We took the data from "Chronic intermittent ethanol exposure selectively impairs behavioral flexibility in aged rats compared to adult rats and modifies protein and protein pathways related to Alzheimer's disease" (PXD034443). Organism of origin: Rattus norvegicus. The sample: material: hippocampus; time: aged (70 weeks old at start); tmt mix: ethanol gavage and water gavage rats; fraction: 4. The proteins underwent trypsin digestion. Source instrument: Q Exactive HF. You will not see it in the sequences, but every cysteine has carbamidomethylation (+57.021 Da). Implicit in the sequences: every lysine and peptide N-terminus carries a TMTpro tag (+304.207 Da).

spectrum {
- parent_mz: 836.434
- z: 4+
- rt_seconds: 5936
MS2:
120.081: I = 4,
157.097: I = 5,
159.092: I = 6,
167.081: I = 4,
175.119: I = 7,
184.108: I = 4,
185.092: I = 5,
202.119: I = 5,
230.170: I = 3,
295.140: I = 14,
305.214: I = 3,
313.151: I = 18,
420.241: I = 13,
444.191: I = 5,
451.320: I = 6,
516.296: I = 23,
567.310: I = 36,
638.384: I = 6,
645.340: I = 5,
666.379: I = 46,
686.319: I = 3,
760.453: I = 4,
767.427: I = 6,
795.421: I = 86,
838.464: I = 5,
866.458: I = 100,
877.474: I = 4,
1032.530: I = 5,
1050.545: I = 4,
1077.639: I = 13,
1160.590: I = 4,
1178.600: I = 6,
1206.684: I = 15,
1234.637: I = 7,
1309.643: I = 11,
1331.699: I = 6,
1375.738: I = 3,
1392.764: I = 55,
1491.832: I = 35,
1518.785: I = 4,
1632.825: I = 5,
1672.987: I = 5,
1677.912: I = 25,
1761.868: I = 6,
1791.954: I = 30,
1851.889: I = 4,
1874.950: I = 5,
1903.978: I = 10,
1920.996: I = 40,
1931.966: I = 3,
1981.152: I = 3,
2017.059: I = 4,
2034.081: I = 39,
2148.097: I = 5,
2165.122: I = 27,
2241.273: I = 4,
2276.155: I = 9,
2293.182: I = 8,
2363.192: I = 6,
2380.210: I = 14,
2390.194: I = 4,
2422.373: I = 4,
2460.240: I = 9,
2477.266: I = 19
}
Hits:
- DFVEAPSQMLENWVWEKEPLMR [near certain]
Modifications: only the fixed ones
Chemical formula: C140[13C]14H234N32[15N]4O42S2
Theoretical neutral mass: 3341.7074 Da
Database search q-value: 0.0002
Measured neutral mass: 3341.707 Da
Order taken from the database: P19-M21
What each peak is: 866.458: b5; 795.421: b4; 1392.764: y8; 666.379: b3; 1920.996: y12; 2034.081: y13; 567.310: b2; 1491.832: y9; 1791.954: y11; 2165.122: y14; 1677.912: y10; 516.296: y4; 2477.266: y17; 313.151: internal PSQ; 1206.684: y7; 2380.210: y16; 295.140: internal PSQ-H2O; 1077.639: y6; 420.241: b1; 1309.643: b9; 1903.978: y12-NH3; 2460.240: y17-NH3; 2276.155: y15-NH3; 2293.182: y15; 175.119: y1; 638.384: a3; 1178.600: b8; 767.427: a4; 2363.192: y16-NH3; 159.092: imm(W); 444.191: internal PSQM; 157.097: internal PS-CO; 185.092: internal PS; 645.340: y5; 2148.097: y14-NH3; 1032.530: b7-H2O; 838.464: a5; 1050.545: b7; 1160.590: b8-H2O; 120.081: imm(F); 1851.889: b13; 2017.059: y13-NH3; 877.474: internal WEKE; 167.081: internal PS-H2O; 305.214: cleaved tag; 1375.738: y8-NH3; 686.319: internal PSQMLE